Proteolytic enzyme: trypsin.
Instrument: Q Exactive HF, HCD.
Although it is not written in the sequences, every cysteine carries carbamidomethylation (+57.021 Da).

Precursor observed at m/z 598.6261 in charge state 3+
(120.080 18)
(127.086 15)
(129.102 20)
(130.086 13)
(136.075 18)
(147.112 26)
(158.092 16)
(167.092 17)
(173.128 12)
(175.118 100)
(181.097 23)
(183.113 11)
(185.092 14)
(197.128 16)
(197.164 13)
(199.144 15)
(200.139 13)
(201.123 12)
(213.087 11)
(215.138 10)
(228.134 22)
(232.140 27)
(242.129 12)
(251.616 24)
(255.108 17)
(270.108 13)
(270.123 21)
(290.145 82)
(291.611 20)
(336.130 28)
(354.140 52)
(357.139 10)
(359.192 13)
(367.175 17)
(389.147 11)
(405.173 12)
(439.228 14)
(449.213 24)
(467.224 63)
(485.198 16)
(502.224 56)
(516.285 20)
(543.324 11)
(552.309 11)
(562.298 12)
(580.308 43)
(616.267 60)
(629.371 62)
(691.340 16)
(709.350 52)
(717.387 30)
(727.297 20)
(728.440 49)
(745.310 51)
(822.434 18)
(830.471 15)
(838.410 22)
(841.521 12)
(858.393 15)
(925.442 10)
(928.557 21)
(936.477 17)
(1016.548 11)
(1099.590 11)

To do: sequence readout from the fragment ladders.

Precursor m/z = 598.6261, charge = 3+, neutral mass = 1792.856 Da.

Start at 19.018 (water plus a proton) and follow the y series from the C-terminus:
y1 175.118: +156.100 = R
y2 290.145: +115.027 = D
y3 405.173: +115.028 = D
y4 502.224: +97.051 = P
y5 616.267: +114.043 = N
y6 745.310: +129.043 = E
y7 858.393: +113.083 = L/I
Spacing between the final y ion and MH+: 935.47 = a gap, left open

Stepping through the b ions from the N-terminus, beginning from a proton (1.007):
b? 354.140: +353.133 = a gap, left open
b? 467.224: +113.084 = L/I
b? 580.308: +113.084 = L/I
b? 709.350: +129.042 = E
b? 822.434: +113.084 = L/I
b? 936.477: +114.043 = N

Combined: [353.133]LLELNLENPDDR. These steps give only the mass of each gap. Mass does not tell L from I, so L stands for either.

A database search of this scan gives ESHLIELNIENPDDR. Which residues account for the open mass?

353.133 = ESH (calculated 353.134)
The whole peptide comes to 1792.859 Da, against 1792.856 measured.

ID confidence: 0.99
Peak assignments: 158.09 (y1-NH3), 175.12 (y1), 185.09 (internal PD-CO), 200.14 (internal LN-CO), 213.09 (internal PD), 228.13 (internal LN), 251.62 (y4²⁺), 290.15 (y2), 336.13 (b3-H2O), 354.14 (b3), 405.17 (y3), 439.23 (a4), 449.21 (b4-H2O), 467.22 (b4), 485.20 (y4-NH3), 502.22 (y4), 552.31 (a5), 562.30 (b5-H2O), 580.31 (b5), 616.27 (y5), 691.34 (b6-H2O), 709.35 (b6), 727.30 (y6-H2O), 745.31 (y6), 822.43 (b7), 858.39 (y7), 936.48 (b8)